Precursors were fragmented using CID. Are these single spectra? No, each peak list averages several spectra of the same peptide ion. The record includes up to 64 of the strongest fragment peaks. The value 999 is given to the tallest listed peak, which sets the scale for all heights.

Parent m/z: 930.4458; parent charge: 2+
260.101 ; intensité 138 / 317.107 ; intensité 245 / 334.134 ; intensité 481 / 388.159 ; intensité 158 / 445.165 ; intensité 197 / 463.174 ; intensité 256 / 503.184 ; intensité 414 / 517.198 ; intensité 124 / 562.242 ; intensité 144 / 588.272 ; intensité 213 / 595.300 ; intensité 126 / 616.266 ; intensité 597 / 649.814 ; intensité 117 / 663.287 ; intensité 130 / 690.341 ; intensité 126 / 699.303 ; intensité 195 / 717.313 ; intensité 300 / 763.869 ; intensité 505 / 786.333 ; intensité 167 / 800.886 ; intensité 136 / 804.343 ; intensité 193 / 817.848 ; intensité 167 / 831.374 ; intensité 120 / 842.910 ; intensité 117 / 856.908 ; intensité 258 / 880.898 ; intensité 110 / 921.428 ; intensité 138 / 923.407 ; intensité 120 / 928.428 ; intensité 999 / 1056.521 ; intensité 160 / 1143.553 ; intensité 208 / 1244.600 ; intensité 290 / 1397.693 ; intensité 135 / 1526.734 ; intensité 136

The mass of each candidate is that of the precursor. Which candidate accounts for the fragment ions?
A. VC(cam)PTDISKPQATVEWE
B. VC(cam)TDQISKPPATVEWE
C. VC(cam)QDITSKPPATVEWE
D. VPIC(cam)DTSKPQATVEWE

C

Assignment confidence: 0.99
Fragment annotation: b2 260.101 | y2 334.134 | b3 388.159 | y3-H2O 445.165 | y3 463.174 | b4 503.184 | int C(cam)QDI 517.198 | y4 562.242 | a5 588.272 | int PPATVE 595.300 | b5 616.266 | b12^2 649.814 | y5 663.287 | b13-H2O^2 690.341 | b6-H2O 699.303 | b6 717.313 | b14^2 763.869 | b7-H2O 786.333 | y14^2 800.886 | b7 804.343 | y7 831.374 | b15^2 856.908 | y15^2 880.898 | prec-H2O^2 921.428 | y8 928.428 | y9 1056.521 | y10 1143.553 | y11 1244.600 | b13 1397.693 | b14 1526.734